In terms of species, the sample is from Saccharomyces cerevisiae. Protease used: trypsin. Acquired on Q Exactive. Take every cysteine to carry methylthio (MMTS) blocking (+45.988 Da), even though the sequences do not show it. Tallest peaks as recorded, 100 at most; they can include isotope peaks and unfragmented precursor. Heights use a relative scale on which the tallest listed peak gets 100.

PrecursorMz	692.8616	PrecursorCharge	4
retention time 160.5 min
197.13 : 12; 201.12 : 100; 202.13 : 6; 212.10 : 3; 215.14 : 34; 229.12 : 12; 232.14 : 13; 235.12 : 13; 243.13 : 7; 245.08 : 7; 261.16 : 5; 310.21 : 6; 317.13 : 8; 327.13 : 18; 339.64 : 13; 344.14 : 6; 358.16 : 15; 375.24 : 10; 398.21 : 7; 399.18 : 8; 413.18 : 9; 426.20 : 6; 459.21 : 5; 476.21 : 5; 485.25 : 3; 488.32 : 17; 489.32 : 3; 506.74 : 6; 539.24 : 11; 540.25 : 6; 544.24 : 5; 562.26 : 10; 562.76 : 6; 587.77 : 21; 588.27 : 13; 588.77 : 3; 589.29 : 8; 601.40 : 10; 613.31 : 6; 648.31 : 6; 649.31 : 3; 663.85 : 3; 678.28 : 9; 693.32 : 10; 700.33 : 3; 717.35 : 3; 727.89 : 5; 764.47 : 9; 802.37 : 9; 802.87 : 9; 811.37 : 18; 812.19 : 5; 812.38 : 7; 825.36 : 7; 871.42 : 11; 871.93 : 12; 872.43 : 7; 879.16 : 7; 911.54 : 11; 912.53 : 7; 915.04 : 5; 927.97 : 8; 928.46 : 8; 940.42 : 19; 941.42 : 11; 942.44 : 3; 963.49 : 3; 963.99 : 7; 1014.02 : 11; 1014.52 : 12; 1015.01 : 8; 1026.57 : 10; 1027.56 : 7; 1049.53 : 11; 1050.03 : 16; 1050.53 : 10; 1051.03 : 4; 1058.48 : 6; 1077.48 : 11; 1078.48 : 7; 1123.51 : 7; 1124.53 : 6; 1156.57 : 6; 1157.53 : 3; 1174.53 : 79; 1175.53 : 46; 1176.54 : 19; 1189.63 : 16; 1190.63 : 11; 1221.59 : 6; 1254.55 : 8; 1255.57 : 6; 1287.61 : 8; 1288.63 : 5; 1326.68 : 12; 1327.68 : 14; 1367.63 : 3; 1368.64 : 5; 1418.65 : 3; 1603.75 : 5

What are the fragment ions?
* 375.24 = y3 +VTR
* 488.32 = y4 +I
* 601.40 = y5 +I
* 764.47 = y6 +Y
* 911.54 = y7 +F
* 1026.57 = y8 +D
* 1189.63 = y9 +Y
* 1326.68 = y10 +H
* 663.85 = y10++
* 727.89 = y11++ +K
* 871.42 = y14++ +GDD
* 927.97 = y15++ +L
* 963.49 = y16++ +A
* 1014.02 = y17++ +T
* 1049.53 = y18++ +A
* 1156.57 = y20++ +DV
* 215.14 = b2 +IT
* 1027.56 = b10
* 197.13 = b2-H2O
* 310.21 = b3-H2O
* 1288.63 = b23-H2O++
* 344.14 = internal EDV
* 358.16 = internal LED
* 459.21 = internal TLED
* 489.32 = y4 isotope
* 871.93 = y14++ isotope
* 872.43 = y14++ 2nd isotope
* 912.53 = y7 isotope
* 928.46 = y15++ isotope
* 1014.52 = y17++ isotope
* 1015.01 = y17++ 2nd isotope
* 1050.03 = y18++ isotope
* 1050.53 = y18++ 2nd isotope
* 1051.03 = y18++ 3rd isotope
* 1190.63 = y9 isotope
* 1327.68 = y10 isotope

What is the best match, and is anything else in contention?
1. ITLEDVATALGDDKHYDFYIIVTR, 0.99

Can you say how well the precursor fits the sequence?
m/z calculated: 692.8590. Resulting error: +3.8 ppm.

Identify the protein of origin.
Protein BCP1 (BCP1, Q06338), residues 174 to 197.

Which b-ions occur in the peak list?
b2 and b10.

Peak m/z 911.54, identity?
At m/z 911.54 the ion is y7, which denotes the last 7 residues (FYIIVTR), charge 1+.